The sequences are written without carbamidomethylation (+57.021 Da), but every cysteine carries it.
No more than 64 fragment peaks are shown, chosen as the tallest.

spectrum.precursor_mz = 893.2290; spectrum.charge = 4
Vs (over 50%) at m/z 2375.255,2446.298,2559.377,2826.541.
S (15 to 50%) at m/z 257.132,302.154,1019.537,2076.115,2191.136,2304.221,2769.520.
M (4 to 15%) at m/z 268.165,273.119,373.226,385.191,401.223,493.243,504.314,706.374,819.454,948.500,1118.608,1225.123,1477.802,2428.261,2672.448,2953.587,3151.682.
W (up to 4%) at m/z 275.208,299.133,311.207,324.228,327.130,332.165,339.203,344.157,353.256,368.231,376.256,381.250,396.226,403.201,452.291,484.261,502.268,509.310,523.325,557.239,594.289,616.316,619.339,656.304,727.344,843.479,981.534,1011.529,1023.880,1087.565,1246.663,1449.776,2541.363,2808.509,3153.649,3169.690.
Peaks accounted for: 268.17 (internal GPI); 273.12 (internal TNG); 275.21 (y2); 302.15 (b3); 324.23 (internal PII); 332.17 (internal MVT); 339.20 (internal AGPI); 344.16 (internal TNGA); 373.23 (a4); 376.26 (y3); 381.25 (internal GPII); 401.22 (b4); 403.20 (internal AMVT); 484.26 (b5-H2O); 502.27 (b5); 504.31 (y4); 616.32 (b6); 619.34 (y5); 656.30 (b7-NH3); 706.37 (y6); 727.34 (b8-NH3); 819.45 (y7); 843.48 (y15 2+); 948.50 (y8); 981.53 (y17 2+); 1011.53 (b11); 1019.54 (y9); 1087.57 (y19-NH3 2+); 1118.61 (y10); 1246.66 (y11); 1477.80 (y28 2+); 2076.12 (y18); 2191.14 (y19); 2304.22 (y20); 2375.26 (y21); 2446.30 (y22); 2541.36 (y23-H2O); 2559.38 (y23); 2672.45 (y24); 2769.52 (y25); 2808.51 (y26-H2O); 2826.54 (y26); 3151.68 (y30-H2O); 3169.69 (y30)
Sequence: VAMVTNGAGPIIAAIDNFERLGLQVAELSDQTKK
ID confidence: 99%
Other possibilities: none in contention
Mods: none | Formula: C156H261N43O50S | Calculated mass: 3568.8923 Da | Explained intensity: 87% | Cleavages seen: 25 of 33 | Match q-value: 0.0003 | From protein: CoA-binding protein (NVIE_003120, A0A060HMT2) | Position in protein: 552-585 | Neutral mass: 3568.887 Da

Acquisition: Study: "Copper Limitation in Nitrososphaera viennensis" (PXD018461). organism=Nitrososphaera viennensis EN76. Experimental condition: strain: EN76; material: cells; treatment: copper limitation (TETA chelator); time: 13 days; extract: TRIzol protein extract. The digest was prepared with trypsin. The spectra were recorded on Q Exactive Plus. Fragment m/z values are singly charged equivalents where a charge could be assigned, and as recorded otherwise.